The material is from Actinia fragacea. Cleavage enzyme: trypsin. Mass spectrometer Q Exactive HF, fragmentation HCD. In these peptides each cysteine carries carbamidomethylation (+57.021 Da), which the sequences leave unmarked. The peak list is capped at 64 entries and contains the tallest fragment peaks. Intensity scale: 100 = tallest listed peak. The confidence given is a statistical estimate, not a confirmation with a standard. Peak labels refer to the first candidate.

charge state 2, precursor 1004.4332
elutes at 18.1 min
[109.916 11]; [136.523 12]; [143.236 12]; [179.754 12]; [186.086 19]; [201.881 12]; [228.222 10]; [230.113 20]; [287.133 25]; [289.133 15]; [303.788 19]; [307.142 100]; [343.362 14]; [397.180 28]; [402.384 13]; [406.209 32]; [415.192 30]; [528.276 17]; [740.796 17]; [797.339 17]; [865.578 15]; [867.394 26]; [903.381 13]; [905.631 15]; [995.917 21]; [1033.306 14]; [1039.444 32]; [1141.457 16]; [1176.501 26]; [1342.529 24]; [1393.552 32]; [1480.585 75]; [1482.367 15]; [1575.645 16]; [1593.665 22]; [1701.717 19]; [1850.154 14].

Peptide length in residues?
19 residues in total.

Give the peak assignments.
y2 +CK 307.142, y3 +V 406.209, y8 867.394, y10 +GD 1039.444, y11 +H 1176.501, y13 +GC 1393.552, y14 +S 1480.585, y14++ 740.796, y15 +I 1593.665, y15++ 797.339, b2 +AN 186.086, b3 +T 287.133, b4 +Q 415.192, b5 +I 528.276, b11 1141.457, b14 +SGG 1342.529, b17 +PYV 1701.717, y2-H2O 289.133, y15-H2O 1575.645, y17-NH3++ 903.381, b4-H2O 397.180, parent-NH3++ 995.917, internal-TQ 230.113

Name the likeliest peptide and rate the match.
  ANTQISGCHGDSGGPYVCK (confident)

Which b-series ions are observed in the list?
b2, b3, b4, b5, b11, b14 and b17.

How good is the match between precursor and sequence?
Expected m/z 1004.4360; deviation -2.8 ppm.

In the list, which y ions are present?
y2, y3, y8, y10, y11, y13, y14 and y15.